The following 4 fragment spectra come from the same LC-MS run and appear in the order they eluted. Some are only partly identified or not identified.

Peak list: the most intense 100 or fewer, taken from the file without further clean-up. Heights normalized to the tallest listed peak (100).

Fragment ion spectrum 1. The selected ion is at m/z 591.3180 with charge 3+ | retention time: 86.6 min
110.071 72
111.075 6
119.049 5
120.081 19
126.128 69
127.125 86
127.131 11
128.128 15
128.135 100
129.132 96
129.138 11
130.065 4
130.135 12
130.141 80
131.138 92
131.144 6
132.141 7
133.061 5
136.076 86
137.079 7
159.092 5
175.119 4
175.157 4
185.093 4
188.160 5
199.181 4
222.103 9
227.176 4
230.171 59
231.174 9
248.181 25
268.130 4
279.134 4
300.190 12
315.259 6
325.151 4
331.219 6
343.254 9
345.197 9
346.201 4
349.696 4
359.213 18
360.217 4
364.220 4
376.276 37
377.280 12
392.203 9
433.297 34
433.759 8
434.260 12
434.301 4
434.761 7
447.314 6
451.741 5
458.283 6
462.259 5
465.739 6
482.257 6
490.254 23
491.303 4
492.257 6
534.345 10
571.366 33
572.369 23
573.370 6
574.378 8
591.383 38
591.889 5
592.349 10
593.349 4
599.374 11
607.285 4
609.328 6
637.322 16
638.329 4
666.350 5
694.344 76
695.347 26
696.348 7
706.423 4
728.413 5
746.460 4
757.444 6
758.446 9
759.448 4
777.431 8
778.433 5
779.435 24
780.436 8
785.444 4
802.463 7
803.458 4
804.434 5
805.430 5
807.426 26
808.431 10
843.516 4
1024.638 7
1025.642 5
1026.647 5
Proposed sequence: [TMT6plex]-EMFGLYGQT[Dehydrated]TGK[TMT6plex] (85%)
Fragment ions: 120.081 -> Imm-F, 126.128 -> reporter ion, 127.125 -> reporter ion, 127.131 -> reporter ion, 128.128 -> reporter ion, 128.135 -> reporter ion, 129.132 -> reporter ion, 129.138 -> reporter ion, 130.135 -> reporter ion, 130.141 -> reporter ion, 131.138 -> reporter ion, 131.144 -> reporter ion, 132.141 -> reporter ion 13C, 136.076 -> Imm-Y, 137.079 -> Imm-Y 13C, 185.093 -> T[Dehydrated]T internal, 230.171 -> cleaved tag, 231.174 -> cleaved tag 13C, 300.190 -> y4-H2O^2+, 331.219 -> a1, 359.213 -> b1, 360.217 -> b1 13C, 364.220 -> y5-H2O^2+, 376.276 -> y1, 377.280 -> y1 13C, 433.297 -> y2, 434.301 -> y2 13C, 462.259 -> a2, 490.254 -> b2, 534.345 -> y3, 599.374 -> y4-H2O, 609.328 -> a3, 637.322 -> b3, 638.329 -> b3 13C, 666.350 -> a4, 694.344 -> b4, 695.347 -> b4 13C, 696.348 -> b4 13C2, 728.413 -> y5-NH3, 779.435 -> a5, 780.436 -> a5 13C, 802.463 -> y6, 807.426 -> b5, 808.431 -> b5 13C

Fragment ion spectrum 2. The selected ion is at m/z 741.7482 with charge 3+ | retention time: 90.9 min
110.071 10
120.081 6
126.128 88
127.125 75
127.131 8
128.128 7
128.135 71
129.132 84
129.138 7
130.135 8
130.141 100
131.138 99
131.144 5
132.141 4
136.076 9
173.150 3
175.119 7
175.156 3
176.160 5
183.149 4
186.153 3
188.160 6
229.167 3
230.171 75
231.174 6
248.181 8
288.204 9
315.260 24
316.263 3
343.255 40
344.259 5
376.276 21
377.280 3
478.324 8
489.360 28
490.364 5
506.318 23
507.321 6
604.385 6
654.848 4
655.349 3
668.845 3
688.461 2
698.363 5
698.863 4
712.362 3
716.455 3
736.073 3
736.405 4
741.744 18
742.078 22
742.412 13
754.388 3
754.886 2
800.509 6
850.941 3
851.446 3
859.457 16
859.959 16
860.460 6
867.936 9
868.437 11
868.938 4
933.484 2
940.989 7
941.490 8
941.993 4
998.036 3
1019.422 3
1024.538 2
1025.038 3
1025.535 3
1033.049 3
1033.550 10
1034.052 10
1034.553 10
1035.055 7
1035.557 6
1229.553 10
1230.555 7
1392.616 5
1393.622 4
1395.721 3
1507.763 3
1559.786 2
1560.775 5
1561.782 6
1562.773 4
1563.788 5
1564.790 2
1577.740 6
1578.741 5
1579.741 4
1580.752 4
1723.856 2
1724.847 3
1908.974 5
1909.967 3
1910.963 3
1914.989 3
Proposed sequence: unidentified

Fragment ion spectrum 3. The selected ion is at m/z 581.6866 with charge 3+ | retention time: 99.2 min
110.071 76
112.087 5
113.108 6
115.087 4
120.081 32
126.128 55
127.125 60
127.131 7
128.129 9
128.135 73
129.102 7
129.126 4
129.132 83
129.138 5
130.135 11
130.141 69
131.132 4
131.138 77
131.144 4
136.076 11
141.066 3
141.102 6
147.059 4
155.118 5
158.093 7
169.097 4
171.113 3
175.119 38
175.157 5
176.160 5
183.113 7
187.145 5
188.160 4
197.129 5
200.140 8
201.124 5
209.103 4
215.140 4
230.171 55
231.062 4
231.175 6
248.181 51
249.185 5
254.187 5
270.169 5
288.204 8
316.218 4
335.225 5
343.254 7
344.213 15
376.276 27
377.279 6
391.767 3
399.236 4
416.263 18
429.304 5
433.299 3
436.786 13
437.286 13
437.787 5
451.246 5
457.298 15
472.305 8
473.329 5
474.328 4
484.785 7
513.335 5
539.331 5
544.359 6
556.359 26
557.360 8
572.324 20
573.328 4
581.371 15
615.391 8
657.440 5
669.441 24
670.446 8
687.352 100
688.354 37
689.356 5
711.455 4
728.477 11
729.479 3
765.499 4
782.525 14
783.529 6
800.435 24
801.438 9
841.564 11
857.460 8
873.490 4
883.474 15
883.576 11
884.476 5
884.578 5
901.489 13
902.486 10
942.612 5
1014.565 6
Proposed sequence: [TMT6plex]-NLVESELQRLRR isolated at M+1 (90%)
Fragment ions: 112.087 -> Imm-R-NH3, 126.128 -> reporter ion, 127.125 -> reporter ion, 127.131 -> reporter ion, 128.129 -> reporter ion, 128.135 -> reporter ion, 129.126 -> reporter ion, 129.132 -> reporter ion, 129.138 -> reporter ion, 130.135 -> reporter ion, 130.141 -> reporter ion, 131.132 -> reporter ion, 131.138 -> reporter ion, 131.144 -> reporter ion, 158.093 -> y1-NH3, 175.119 -> y1, 230.171 -> cleaved tag, 231.175 -> cleaved tag 13C, 316.218 -> a1, 344.213 -> b1, 429.304 -> a2, 457.298 -> b2, 539.331 -> b3-NH3, 556.359 -> b3, 557.360 -> b3 13C, 728.477 -> y5, 729.479 -> y5 13C, 841.564 -> y6, 873.490 -> a6, 883.474 -> b6-H2O, 884.476 -> b6-H2O 13C, 901.489 -> b6, 902.486 -> b6 13C, 1014.565 -> b7

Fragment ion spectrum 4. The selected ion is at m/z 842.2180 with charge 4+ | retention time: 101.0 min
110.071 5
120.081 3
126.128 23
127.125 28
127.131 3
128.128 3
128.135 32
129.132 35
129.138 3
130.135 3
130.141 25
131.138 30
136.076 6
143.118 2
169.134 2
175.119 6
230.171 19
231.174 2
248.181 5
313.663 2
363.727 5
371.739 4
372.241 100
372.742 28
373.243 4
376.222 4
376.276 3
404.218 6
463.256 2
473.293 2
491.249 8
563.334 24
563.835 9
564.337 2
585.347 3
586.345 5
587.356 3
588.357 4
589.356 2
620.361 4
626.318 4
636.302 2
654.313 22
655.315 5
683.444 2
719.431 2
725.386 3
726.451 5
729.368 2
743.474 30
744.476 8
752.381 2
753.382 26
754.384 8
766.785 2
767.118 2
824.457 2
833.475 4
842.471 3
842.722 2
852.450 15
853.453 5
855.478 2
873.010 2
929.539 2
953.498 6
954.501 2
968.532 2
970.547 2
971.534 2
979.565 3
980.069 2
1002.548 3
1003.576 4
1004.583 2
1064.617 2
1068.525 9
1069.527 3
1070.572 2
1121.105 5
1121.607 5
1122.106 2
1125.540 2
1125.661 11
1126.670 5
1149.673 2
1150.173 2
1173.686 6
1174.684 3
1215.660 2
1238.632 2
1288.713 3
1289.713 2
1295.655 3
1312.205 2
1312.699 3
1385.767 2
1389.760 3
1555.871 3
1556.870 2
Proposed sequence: [+229.1629]-C[+71.0371]SYVVTN[+0.9840]GLGINVFK[+229.1629]DPVADPNK[+229.1629]R (90%)
Fragment ions: 120.081 -> Imm-F, 126.128 -> reporter ion, 127.125 -> reporter ion, 127.131 -> reporter ion, 128.128 -> reporter ion, 128.135 -> reporter ion, 129.132 -> reporter ion, 129.138 -> reporter ion, 130.135 -> reporter ion, 130.141 -> reporter ion, 131.138 -> reporter ion, 136.076 -> Imm-Y, 175.119 -> y1, 230.171 -> cleaved tag, 231.174 -> cleaved tag 13C, 363.727 -> y4-NH3^2+, 372.241 -> y4^2+, 372.742 -> y4^2+ 13C, 373.243 -> y4^2+ 13C2, 376.222 -> a1, 404.218 -> b1, 463.256 -> a2, 473.293 -> K[+229.1629]D internal, 491.249 -> b2, 563.334 -> y8^2+, 563.835 -> y8^2+ 13C, 564.337 -> y8^2+ 13C2, 620.361 -> FK[+229.1629]D internal, 626.318 -> a3, 636.302 -> b3-H2O, 654.313 -> b3, 655.315 -> b3 13C, 719.431 -> VFK[+229.1629]D internal, 725.386 -> a4, 726.451 -> y4-NH3, 743.474 -> y4, 744.476 -> y4 13C, 753.382 -> b4, 754.384 -> b4 13C, 766.785 -> y17^3+, 767.118 -> y17^3+ 13C, 824.457 -> a5, 852.450 -> b5, 853.453 -> b5 13C, 873.010 -> y11^2+, 929.539 -> y6, 953.498 -> b6, 954.501 -> b6 13C, 979.565 -> y13^2+, 980.069 -> y13^2+ 13C, 1064.617 -> y15^2+, 1068.525 -> b7, 1069.527 -> b7 13C, 1121.105 -> b16^2+, 1121.607 -> b16^2+ 13C, 1122.106 -> b16^2+ 13C2, 1125.540 -> b8, 1125.661 -> y8, 1126.670 -> y8 13C, 1149.673 -> y17^2+, 1150.173 -> y17^2+ 13C, 1238.632 -> b9, 1295.655 -> b10, 1312.205 -> b20^2+, 1312.699 -> b20^2+ 13C

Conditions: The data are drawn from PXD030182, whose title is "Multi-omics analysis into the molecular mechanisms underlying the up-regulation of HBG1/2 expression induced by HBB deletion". The sample derives from Homo sapiens. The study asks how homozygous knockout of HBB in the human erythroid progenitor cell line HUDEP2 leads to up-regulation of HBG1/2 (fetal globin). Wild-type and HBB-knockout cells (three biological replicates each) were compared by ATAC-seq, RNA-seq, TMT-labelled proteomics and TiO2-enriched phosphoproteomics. Conditions of this sample: strain: HUDEP2; material: cells; mixed conditions: wild type and HBB knockout. Digestion of the proteins employed trypsin. Run on LTQ Orbitrap, fragmented with HCD.